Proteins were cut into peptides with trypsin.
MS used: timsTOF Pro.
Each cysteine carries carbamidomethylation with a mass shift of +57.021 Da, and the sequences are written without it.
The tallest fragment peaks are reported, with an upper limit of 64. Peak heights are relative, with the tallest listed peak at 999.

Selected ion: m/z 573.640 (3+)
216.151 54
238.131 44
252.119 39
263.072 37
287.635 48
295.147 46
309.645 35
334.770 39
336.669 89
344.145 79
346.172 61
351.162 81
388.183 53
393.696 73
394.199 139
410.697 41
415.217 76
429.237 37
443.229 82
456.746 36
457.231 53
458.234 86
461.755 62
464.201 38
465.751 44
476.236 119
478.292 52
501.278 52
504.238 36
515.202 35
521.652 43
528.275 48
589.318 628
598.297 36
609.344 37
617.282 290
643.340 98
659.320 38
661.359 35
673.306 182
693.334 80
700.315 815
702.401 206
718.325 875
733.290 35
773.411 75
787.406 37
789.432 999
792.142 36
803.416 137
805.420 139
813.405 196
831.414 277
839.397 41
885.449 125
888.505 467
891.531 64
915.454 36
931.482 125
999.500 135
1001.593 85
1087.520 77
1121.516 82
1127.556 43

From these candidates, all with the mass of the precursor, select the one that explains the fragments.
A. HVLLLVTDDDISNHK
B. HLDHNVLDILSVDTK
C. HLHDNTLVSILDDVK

HLHDNTLVSILDDVK, option C. Tally of matched b and y ions: 2 for A, 3 for B and 11 for C.

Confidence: 99%
Peaks accounted for:
b4++ 252.119
internal-LDD 344.145
internal-SILD 429.237
b8-H2O++ 456.746
b8-NH3++ 457.231
b8++ 465.751
y4 476.236
y5 589.318
b5 617.282
b6-H2O 700.315
y6 702.401
b6 718.325
y7 789.432
a7 803.416
b7-H2O 813.405
b7 831.414
y8 888.505
b9-H2O 999.500
y9 1001.593